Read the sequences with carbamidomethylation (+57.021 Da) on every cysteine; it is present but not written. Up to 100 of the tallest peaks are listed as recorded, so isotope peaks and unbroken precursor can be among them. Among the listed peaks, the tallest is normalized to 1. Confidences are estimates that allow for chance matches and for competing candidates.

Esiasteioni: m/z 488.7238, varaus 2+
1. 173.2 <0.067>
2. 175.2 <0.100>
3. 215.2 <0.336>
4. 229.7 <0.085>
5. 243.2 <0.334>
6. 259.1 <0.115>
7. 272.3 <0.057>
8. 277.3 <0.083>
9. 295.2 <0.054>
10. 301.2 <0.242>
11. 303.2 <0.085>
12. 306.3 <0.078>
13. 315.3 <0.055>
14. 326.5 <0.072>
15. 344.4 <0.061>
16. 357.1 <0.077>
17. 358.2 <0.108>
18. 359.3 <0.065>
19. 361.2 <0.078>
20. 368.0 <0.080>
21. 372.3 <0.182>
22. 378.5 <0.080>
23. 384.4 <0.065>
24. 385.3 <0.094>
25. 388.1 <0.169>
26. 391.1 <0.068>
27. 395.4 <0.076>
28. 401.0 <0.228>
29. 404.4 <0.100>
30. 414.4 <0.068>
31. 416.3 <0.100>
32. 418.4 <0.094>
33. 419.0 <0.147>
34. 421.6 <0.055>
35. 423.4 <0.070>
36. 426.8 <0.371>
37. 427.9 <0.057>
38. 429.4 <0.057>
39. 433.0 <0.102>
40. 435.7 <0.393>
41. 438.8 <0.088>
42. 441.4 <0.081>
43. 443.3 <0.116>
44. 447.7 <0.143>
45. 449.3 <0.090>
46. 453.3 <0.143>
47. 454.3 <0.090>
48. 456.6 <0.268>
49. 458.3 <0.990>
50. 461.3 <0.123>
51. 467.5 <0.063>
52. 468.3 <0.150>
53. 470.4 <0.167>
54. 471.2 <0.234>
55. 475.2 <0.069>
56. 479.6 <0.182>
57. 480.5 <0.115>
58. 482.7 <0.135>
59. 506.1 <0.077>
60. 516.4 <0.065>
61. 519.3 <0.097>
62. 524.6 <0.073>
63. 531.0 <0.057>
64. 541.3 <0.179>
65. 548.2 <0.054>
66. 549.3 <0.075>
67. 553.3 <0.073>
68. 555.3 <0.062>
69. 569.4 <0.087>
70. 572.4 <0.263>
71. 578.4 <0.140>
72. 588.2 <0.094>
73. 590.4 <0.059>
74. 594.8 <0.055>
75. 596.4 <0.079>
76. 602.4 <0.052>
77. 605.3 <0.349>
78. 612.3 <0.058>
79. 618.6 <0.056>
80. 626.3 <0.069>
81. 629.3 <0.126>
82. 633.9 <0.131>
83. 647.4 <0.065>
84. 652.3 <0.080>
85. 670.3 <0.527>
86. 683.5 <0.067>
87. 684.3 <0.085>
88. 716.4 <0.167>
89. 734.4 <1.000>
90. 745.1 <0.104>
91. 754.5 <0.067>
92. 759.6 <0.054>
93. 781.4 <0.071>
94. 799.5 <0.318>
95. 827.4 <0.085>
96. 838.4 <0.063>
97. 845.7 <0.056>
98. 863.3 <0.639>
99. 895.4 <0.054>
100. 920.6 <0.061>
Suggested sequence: LEEM[Oxidation]PGER, 0.99
Elemental formula: C39H65N11O16S
Theoretical neutral mass: 975.4331 Da
Precursor error: -0.1 ppm
Matched intensity: 30%
Cleavages seen: 6 of 7
Observed mass: 975.433 Da
Assignments:
m/z 175.2: y1 +R
m/z 361.2: y3 +GE
m/z 458.3: y4 +P
m/z 229.7: y4(2+)
m/z 605.3: y5 +M[Oxidation]
m/z 303.2: y5(2+)
m/z 734.4: y6 +E
m/z 863.3: y7 +E
m/z 243.2: b2 +LE
m/z 372.3: b3 +E
m/z 519.3: b4 +M[Oxidation]
m/z 215.2: a2

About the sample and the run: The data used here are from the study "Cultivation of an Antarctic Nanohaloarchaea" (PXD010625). Conditions of this sample: run type: fraction series; organism: Candidatus Nanohaloarchaeum antarcticus with Halorubrum lacusprofundi (enrichment co-culture); material: cells (whole cell protein extract); extract: SDS-PAGE gel slice, in-gel trypsin digest; fraction: gel slice 52-95 kDa. Enzymatic digestion was performed using trypsin. Instrument of acquisition: Orbitrap Fusion Lumos. Low-resolution MS/MS; allow 0.5 m/z on fragment masses.